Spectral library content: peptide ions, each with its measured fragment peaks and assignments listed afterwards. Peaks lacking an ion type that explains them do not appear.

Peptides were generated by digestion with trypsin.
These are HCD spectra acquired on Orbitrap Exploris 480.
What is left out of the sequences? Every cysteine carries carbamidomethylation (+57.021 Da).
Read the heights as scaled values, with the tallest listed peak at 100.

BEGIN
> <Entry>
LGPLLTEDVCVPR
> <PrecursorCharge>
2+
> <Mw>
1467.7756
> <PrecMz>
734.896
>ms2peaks
102.055 ... 2 (Imm-E)
127.087 ... 4 (internal GP-CO)
143.118 ... 2 (a2)
155.082 ... 9 (internal GP)
158.093 ... 2 (y1-NH3)
171.113 ... 3 (b2)
175.119 ... 6 (y1)
183.149 ... 30 (internal PL-CO)
197.129 ... 2 (internal VP)
211.144 ... 26 (internal PL)
215.139 ... 2 (internal LT)
240.170 ... 5 (a3)
255.147 ... 2 (y2-NH3)
268.165 ... 31 (b3)
272.172 ... 18 (y2)
324.228 ... 7 (internal PLL)
353.255 ... 25 (a4)
371.240 ... 4 (y3)
381.250 ... 17 (b4)
425.277 ... 2 (internal PLLT)
466.339 ... 15 (a5)
494.334 ... 8 (b5)
531.271 ... 8 (y4)
577.371 ... 3 (b6-H2O)
630.339 ... 17 (y5)
640.837 ... 6 (y11-H2O++)
649.842 ... 18 (y11++)
669.346 ... 5 (y12-H2O++)
678.352 ... 3 (y12++)
725.892 ... 3 (parent-H2O++)
726.388 ... 5 (parent-NH3++)
745.366 ... 19 (y6)
874.409 ... 28 (y7)
957.443 ... 3 (y8-H2O)
975.456 ... 100 (y8)
1070.531 ... 4 (y9-H2O)
1088.541 ... 53 (y9)
1098.550 ... 2 (b10)
1201.625 ... 11 (y10)
1298.678 ... 2 (y11)
1355.702 ... 2 (y12)
END
Estimated probability: 99%

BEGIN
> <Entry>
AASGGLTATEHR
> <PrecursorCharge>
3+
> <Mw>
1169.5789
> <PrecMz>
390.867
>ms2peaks
102.055 ... 10 (Imm-E)
110.071 ... 23 (Imm-H)
112.087 ... 6 (Imm-R-NH3)
115.087 ... 58 (a2)
143.081 ... 29 (b2)
158.092 ... 6 (y1-NH3)
175.119 ... 58 (y1)
202.082 ... 15 (internal SGG)
230.114 ... 20 (b3)
312.178 ... 22 (y2)
315.167 ... 5 (internal SGGL)
357.679 ... 12 (y6++)
439.230 ... 100 (b6-H2O)
441.221 ... 8 (y3)
471.242 ... 6 (y9++)
505.754 ... 4 (y10-H2O++)
514.760 ... 4 (y10++)
542.267 ... 26 (y4)
613.305 ... 37 (y5)
714.353 ... 48 (y6)
END
Estimated probability: 99%

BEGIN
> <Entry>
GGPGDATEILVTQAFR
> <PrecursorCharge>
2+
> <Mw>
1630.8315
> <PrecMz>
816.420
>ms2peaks
101.071 ... 5 (Imm-Q)
102.055 ... 4 (Imm-E)
120.081 ... 19 (Imm-F)
155.081 ... 11 (internal GP)
173.092 ... 8 (internal AT)
173.128 ... 30 (internal VT-CO)
175.119 ... 16 (y1)
201.123 ... 13 (internal VT)
212.103 ... 13 (b3)
241.129 ... 5 (a4)
269.124 ... 12 (b4)
270.108 ... 47 (internal PGD)
322.187 ... 8 (y2)
327.130 ... 16 (internal GPGD)
341.145 ... 15 (internal PGDA)
366.141 ... 36 (b5-H2O)
384.151 ... 24 (b5)
393.224 ... 12 (y3)
437.178 ... 14 (b6-H2O)
442.193 ... 6 (internal PGDAT)
455.188 ... 15 (b6)
521.284 ... 14 (y4)
538.225 ... 10 (b7-H2O)
556.236 ... 9 (b7)
571.235 ... 10 (internal PGDATE)
622.331 ... 64 (y5)
667.267 ... 11 (b8-H2O)
685.273 ... 8 (b8)
721.399 ... 59 (y6)
750.395 ... 16 (y14-H2O++)
759.401 ... 41 (y14++)
780.350 ... 10 (b9-H2O)
807.420 ... 11 (parent-H2O++)
834.483 ... 100 (y7)
893.436 ... 6 (b10-H2O)
911.446 ... 6 (b10)
947.567 ... 69 (y8)
1010.516 ... 4 (b11)
1076.611 ... 67 (y9)
1177.657 ... 98 (y10)
1230.691 ... 4 (y11-H2O)
1248.695 ... 51 (y11)
1363.724 ... 17 (y12)
1420.747 ... 17 (y13)
END
Estimated probability: 99%

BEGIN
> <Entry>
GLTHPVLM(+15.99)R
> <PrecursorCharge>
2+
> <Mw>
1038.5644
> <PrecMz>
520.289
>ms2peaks
110.071 ... 75 (Imm-H)
112.087 ... 3 (Imm-R-NH3)
143.118 ... 21 (a2)
158.092 ... 4 (y1-NH3)
171.113 ... 13 (b2)
175.119 ... 18 (y1)
244.165 ... 10 (a3)
272.159 ... 4 (b3)
316.184 ... 5 (y5++)
352.714 ... 14 (y6-CH4SO++)
381.224 ... 24 (a4)
384.713 ... 24 (y6++)
391.209 ... 11 (b4-H2O)
409.219 ... 21 (b4)
435.237 ... 12 (y3)
470.309 ... 3 (y4-CH4SO)
488.290 ... 48 (parent-CH4SO++)
511.287 ... 6 (parent-H2O++)
534.307 ... 4 (y4)
567.361 ... 100 (y5-CH4SO)
631.360 ... 98 (y5)
704.421 ... 13 (y6-CH4SO)
768.419 ... 9 (y6)
805.469 ... 7 (y7-CH4SO)
869.465 ... 5 (y7)
END
Estimated probability: 99%

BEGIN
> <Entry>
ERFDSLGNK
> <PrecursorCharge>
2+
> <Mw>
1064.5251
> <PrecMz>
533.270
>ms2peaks
102.055 ... 8 (a1)
120.081 ... 7 (Imm-F)
129.102 ... 100 (y1-H2O)
130.086 ... 22 (y1-NH3)
147.113 ... 45 (y1)
244.129 ... 9 (y2-NH3)
261.156 ... 13 (y2)
269.124 ... 5 (b2-NH3)
301.151 ... 5 (y3-NH3)
318.177 ... 15 (y3)
468.749 ... 12 (y8++)
518.295 ... 10 (y5)
524.266 ... 20 (parent-H2O++)
524.760 ... 24 (parent-NH3++)
548.245 ... 19 (b4)
617.266 ... 4 (b5-H2O)
635.278 ... 19 (b5)
720.367 ... 12 (a6)
730.350 ... 5 (b6-H2O)
748.362 ... 23 (b6)
777.389 ... 5 (a7)
780.391 ... 5 (y7)
805.384 ... 37 (b7)
891.432 ... 7 (a8)
902.403 ... 5 (b8-NH3)
919.426 ... 29 (b8)
END
Estimated probability: 99%